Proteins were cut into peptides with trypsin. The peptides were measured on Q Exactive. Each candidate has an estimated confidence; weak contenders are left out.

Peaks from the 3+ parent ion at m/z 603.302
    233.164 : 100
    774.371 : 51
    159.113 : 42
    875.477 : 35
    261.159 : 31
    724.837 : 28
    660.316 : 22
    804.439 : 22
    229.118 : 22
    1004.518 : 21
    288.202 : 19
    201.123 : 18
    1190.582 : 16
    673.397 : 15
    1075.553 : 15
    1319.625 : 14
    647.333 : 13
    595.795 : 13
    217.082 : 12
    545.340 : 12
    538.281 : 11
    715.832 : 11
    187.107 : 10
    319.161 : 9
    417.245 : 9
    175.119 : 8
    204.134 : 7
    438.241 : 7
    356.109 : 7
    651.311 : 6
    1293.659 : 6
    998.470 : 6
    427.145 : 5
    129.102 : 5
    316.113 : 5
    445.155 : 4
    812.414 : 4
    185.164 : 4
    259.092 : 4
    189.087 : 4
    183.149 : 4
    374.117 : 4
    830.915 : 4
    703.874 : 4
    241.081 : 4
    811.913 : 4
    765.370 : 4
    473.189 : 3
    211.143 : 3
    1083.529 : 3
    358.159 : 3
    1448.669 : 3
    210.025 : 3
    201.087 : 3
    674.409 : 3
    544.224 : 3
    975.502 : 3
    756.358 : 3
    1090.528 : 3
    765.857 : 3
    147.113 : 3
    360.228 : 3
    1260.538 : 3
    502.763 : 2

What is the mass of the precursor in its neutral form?
Result 1806.884 Da; calc: (m/z − 1.00728) × 3.

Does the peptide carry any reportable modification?
No, none.

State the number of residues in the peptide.
Residue count: 15.

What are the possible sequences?
FIVEEDAEAMQKELR
Confidence: 99%
Not ruled out: -

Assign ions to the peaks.
* 175.119 = y1
* 201.087 = AE internal
* 201.123 = VE-CO internal
* 229.118 = VE internal
* 233.164 = a2
* 241.081 = EE-H2O internal
* 259.092 = EE internal
* 261.159 = b2
* 288.202 = y2
* 316.113 = EDA internal
* 356.109 = EED-H2O internal
* 358.159 = VEE internal
* 360.228 = b3
* 374.117 = EED internal
* 417.245 = y3
* 438.241 = y7++
* 445.155 = EEDA internal
* 473.189 = VEED internal
* 502.763 = y8++
* 538.281 = y9++
* 545.340 = y4
* 595.795 = y10++
* 651.311 = y11-H2O++
* 660.316 = y11++
* 673.397 = y5
* 715.832 = y12-H2O++
* 724.837 = y12++
* 765.370 = y13-H2O++
* 765.857 = y13-NH3++
* 774.371 = y13++
* 804.439 = y6
* 830.915 = y14++
* 875.477 = y7
* 1004.518 = y8
* 1075.553 = y9
* 1190.582 = y10
* 1319.625 = y11
* 1448.669 = y12

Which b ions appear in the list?
b2 and b3.

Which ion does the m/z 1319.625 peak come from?
At m/z 1319.625: y11, corresponding to the last 11 residues (EDAEAMQKELR), charge 1+.

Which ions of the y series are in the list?
y1, y2, y3, y4, y5, y6, y7, y8, y9, y10, y11, y12, y13 and y14.